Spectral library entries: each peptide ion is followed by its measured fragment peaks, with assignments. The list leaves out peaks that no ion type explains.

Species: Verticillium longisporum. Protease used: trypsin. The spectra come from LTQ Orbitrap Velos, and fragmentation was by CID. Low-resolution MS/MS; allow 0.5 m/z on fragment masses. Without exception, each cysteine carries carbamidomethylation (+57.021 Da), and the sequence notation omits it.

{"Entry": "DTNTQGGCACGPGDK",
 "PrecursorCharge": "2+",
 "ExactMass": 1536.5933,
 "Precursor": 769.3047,
 "msms": [[416.33, 29, "y4"], [432.11, 12, "b4"], [473.26, 62, "y5"], [542.27, 16, "b5-H2O"], [599.37, 12, "b6-H2O"], [633.27, 58, "y6"], [661.41, 55, "y13++"], [704.20, 57, "y7"], [705.09, 8, "y7 13C"], [760.51, 100, "p-H2O++"], [887.33, 14, "b9-H2O"], [905.22, 10, "b9"], [921.35, 17, "y9"], [978.41, 77, "y10"], [979.49, 8, "y10 13C"], [1047.39, 23, "b10-H2O"], [1065.49, 30, "b10"], [1089.57, 12, "y11-NH3"], [1104.37, 12, "b11-H2O"], [1105.44, 18, "b11-NH3"], [1106.64, 29, "y11"], [1122.29, 12, "b11"], [1207.49, 17, "y12"]]}
Chance of being right: 99%

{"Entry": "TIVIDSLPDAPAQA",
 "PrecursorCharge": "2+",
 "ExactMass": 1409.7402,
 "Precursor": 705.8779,
 "msms": [[368.20, 4, "y4-H2O"], [386.26, 11, "y4"], [629.33, 2, "b6"], [652.35, 4, "y7-NH3"], [669.50, 100, "y7"], [697.07, 16, "p-H2O++"], [724.25, 31, "b7-H2O"], [742.31, 46, "b7"], [782.46, 5, "y8"], [1025.42, 25, "b10"], [1097.53, 5, "y11"], [1193.63, 4, "b12"]]}
Chance of being right: 99%